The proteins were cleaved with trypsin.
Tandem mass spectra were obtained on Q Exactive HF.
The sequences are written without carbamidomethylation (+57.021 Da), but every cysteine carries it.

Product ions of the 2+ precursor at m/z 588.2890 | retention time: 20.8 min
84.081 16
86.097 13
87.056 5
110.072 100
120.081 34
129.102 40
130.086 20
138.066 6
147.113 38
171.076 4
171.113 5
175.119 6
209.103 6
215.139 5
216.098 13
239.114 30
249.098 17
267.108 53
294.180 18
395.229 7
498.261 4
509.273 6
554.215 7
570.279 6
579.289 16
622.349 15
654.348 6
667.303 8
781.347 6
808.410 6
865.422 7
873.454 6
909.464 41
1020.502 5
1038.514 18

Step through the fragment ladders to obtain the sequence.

The precursor's neutral mass is 1174.563 Da, given m/z 588.2890 and charge 2+.

y series read C-terminus first; origin at water plus a proton (19.018):
y1 147.113: +128.095 = K
y2 294.180: +147.067 = F
y3 395.229: +101.049 = T
y4 509.273: +114.044 = N
y5 622.349: +113.076 = L/I
y? 808.410: +186.061 = a gap that fits W, or A + D, or E + G (order open)
y? 909.464: +101.054 = T
y? 1038.514: +129.050 = E
From the last y ion to the whole peptide (MH+): 137.06 = H

b ions in order from the N-terminus, measured from a proton (1.007):
b2 267.108: +266.101 = a gap that fits E + H (order open)
b? 554.215: +287.107 = a gap that fits T + W (order open)
b? 667.303: +113.088 = L/I
b? 781.347: +114.044 = N
From the final b ion to the whole peptide (MH+ minus water): 376.21 = residues not identified by this step

What the steps support is HET(186.061 Da)LNTFK; they leave the rest open. L = Leu or Ile.

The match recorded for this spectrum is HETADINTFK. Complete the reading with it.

AD weighs 186.064, for the gap of 186.061.
Calculated mass 1174.562 Da; observed 1174.563 Da.

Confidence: 99%
Fragment matches:
- 84.081: imm. K-NH3
- 86.097: imm. L/I
- 87.056: imm. N
- 110.072: imm. H
- 120.081: imm. F
- 129.102: y1-H2O
- 130.086: y1-NH3
- 147.113: y1
- 216.098: internal NT
- 239.114: a2
- 249.098: b2-H2O
- 267.108: b2
- 294.180: y2
- 395.229: y3
- 509.273: y4
- 554.215: b5
- 579.289: parent-H2O²⁺
- 622.349: y5
- 667.303: b6
- 781.347: b7
- 808.410: y7
- 909.464: y8
- 1020.502: y9-H2O
- 1038.514: y9